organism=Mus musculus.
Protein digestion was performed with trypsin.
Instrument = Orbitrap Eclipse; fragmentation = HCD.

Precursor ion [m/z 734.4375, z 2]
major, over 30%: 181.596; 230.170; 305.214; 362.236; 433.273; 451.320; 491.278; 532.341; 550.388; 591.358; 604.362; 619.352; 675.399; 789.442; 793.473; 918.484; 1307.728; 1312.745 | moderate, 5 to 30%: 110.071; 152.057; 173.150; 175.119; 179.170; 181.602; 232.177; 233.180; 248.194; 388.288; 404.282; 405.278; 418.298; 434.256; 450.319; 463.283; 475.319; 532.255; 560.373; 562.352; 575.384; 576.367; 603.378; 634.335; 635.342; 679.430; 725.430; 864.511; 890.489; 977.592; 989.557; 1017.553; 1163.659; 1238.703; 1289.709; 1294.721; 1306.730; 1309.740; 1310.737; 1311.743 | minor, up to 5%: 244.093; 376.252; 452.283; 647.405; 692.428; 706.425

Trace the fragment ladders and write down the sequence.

The 2+ precursor ion, m/z 734.4375, has neutral mass 1466.860 Da.

The y series goes from the C-terminus, and its starting value is water plus a proton (19.018):
y1 451.320: +432.302 = K(+304.21)
y2 550.388: +99.068 = V
y3 679.430: +129.042 = E
y4 793.473: +114.043 = N
y5 864.511: +71.038 = A
y6 977.592: +113.081 = L/I
MH+ exceeds the last y ion by 490.28, corresponding to a mass that would fit W, or A + D, or E + G, after taking off the terminal +304.21

Reading the b ions from the N-terminus, with a proton (1.007) as the start:
b1 362.236: +361.229 = G with the terminal +304.21
b2 491.278: +129.042 = E
b3 604.362: +113.084 = L/I
b4 675.399: +71.037 = A
b5 789.442: +114.043 = N
b6 918.484: +129.042 = E
b7 1017.553: +99.069 = V
Difference between MH+ less water and the last b ion: 432.30 = K(+304.21)

Result: (tmtpro)-GELANEVK(tmtpro), 1466.859 Da (calculated). The ladders do not distinguish L from I.

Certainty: confident, 99%
Fragment annotation: 244.093: internal NE; 305.214: intact tag; 362.236: b1; 451.320: y1; 463.283: a2; 491.278: b2; 550.388: y2; 576.367: a3; 604.362: b3; 647.405: a4; 675.399: b4; 679.430: y3; 725.430: p-H2O^2; 789.442: b5; 793.473: y4; 864.511: y5; 890.489: a6; 918.484: b6; 977.592: y6; 989.557: a7; 1017.553: b7